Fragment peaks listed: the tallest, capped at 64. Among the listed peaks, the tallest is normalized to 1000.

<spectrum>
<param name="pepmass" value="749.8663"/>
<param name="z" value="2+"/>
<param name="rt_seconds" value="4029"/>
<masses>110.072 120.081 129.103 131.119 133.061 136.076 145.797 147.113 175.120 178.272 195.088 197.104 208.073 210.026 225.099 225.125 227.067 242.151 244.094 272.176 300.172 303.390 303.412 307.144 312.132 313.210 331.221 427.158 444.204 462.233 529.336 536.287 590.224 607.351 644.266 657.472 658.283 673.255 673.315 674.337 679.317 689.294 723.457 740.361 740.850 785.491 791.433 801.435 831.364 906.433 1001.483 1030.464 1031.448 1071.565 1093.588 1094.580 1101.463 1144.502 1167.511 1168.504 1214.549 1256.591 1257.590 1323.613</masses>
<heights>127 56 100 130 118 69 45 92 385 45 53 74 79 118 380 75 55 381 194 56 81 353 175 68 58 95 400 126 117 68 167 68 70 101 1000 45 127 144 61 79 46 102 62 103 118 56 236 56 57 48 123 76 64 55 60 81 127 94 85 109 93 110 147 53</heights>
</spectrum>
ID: LQINAQNC[Carbamidomethyl]IHC[Carbamidomethyl]K 0.90
PTMs: carbamidomethylation on C8 and carbamidomethylation on C11; Theoretical neutral mass: 1497.7181 Da; Precursor mass error: -0.0 ppm; Bonds covered: 7 of 11; Protein match: Electron transfer flavoprotein-ubiquinone oxidoreductase (Etf-QO, Q7JWF1); Residues: 566-577; Species: Drosophila melanogaster; Order taken from the database: L1-Q2, A5-Q6, N7-I9
Peak identities: 110.072 -> imm. H | 129.103 -> y1-H2O | 147.113 -> y1 | 225.125 -> b2-NH3 | 242.151 -> b2 | 307.144 -> y2 | 444.204 -> y3 | 831.364 -> y6 | 1030.464 -> y8 | 1144.502 -> y9 | 1257.590 -> y10
Further peaks fit a co-eluting peptide: SHSDYVLSYDRR [z=2] - 175.120 -> y1 | 225.099 -> b2 | 312.132 -> b3 | 331.221 -> y2 | 427.158 -> b4 | 590.224 -> b5 | 689.294 -> b6 | 1071.565 -> y8

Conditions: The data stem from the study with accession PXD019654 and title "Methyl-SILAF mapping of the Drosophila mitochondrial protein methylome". The biological material was derived from Drosophila melanogaster. Proteins were digested with trypsin. Fragmentation was done with HCD.